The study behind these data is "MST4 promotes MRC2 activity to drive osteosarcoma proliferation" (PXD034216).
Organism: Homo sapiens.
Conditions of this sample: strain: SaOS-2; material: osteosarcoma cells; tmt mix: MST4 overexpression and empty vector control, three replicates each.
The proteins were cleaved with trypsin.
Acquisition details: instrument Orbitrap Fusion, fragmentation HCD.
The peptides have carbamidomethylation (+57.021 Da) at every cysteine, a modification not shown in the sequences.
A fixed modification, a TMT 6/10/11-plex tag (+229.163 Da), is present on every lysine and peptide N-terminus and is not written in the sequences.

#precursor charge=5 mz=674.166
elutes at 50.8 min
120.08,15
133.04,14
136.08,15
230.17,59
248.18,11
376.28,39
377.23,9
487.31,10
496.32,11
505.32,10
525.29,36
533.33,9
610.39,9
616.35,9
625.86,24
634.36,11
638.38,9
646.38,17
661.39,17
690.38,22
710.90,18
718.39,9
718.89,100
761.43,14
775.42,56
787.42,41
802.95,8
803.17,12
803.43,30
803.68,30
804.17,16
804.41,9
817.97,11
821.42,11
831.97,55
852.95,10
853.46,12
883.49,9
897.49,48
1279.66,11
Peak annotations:
- 376.28: y1
- 505.32: y2
- 634.36: y3
- 496.32: y4++
- 625.86: y6++
- 690.38: y7++
- 718.89: y8++
- 787.42: y9++
- 525.29: y9+++
- 852.95: y10++
- 533.33: b3
- 661.39: b4
- 821.42: b5
- 646.38: b7++
- 710.90: b8++
- 775.42: b9++
- 831.97: b10++
- 897.49: b11++
- 487.31: y2-H2O
- 616.35: y3-H2O
- 120.08: imm F
- 133.04: imm C(cam)
- 230.17: tag ion
- 853.46: y10++ isotope
Call: FVGQCIKEELMHGECVKEEK
Chance of being right: 0.99
Modified residues: only the fixed ones | Share of listed intensity explained: 75% | Observed mass: 3365.794 Da